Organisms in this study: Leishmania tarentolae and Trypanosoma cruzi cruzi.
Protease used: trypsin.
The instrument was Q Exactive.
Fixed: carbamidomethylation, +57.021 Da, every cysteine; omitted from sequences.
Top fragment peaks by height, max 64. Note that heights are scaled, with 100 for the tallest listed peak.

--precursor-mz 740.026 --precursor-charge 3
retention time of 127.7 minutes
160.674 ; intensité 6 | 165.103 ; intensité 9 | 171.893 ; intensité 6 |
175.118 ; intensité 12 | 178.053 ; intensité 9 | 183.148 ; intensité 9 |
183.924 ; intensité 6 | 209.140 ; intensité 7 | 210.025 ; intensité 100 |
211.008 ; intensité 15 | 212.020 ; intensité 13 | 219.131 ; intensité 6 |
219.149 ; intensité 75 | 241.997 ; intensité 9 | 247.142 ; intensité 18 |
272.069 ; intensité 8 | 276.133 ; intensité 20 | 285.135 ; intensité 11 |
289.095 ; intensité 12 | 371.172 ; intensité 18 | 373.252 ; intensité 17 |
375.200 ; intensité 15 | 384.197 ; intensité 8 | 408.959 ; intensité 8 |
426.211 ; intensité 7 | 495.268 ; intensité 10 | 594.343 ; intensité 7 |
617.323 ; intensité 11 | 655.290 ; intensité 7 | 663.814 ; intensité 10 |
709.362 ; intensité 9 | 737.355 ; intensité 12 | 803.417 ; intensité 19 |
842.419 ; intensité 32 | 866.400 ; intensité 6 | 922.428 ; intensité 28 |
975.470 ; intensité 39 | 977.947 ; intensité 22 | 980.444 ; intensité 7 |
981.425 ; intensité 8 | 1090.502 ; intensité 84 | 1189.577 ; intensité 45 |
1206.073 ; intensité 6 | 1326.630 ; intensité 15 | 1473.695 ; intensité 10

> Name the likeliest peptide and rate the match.
VFQCPIFHVN[Deamidated]GDSVEDVVR, 99%

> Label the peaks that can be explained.
175.118 y(1); 219.149 a(2); 247.142 b(2); 276.133 int. FQ; 285.135 int. FH; 289.095 int. QC; 371.172 int. CPI; 373.252 y(3); 375.200 b(3); 495.268 int. PIFH; 617.323 y(5); 663.814 y(12)^2+; 709.362 int. PIFHVN[Deamidated]; 737.355 y(13)^2+; 803.417 y(7); 842.419 y(15)^2+; 922.428 y(16)^2+; 975.470 y(9); 977.947 y(17)-17^2+; 1090.502 y(10); 1189.577 y(11); 1326.630 y(12); 1473.695 y(13)

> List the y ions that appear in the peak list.
y1, y3, y5, y7, y9, y10, y11, y12, y13, y15 and y16.